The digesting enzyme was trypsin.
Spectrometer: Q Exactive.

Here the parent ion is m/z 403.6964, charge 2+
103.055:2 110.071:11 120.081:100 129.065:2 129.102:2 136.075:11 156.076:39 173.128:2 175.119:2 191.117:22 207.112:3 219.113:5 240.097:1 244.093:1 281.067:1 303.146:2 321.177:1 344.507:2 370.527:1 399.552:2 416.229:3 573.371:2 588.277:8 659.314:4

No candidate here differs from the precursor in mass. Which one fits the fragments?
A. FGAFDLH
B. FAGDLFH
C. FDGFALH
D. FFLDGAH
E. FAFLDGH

B
Matched b and y ion counts: 2 for A, 6 for B, 2 for C, 2 for D and 4 for E.

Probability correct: 98%
Peak labels: 110.071 imm(H) | 120.081 imm(F) | 129.065 int AG | 156.076 y1 | 191.117 a2 | 219.113 b2 | 244.093 int AGD | 303.146 y2 | 416.229 y3 | 588.277 y5 | 659.314 y6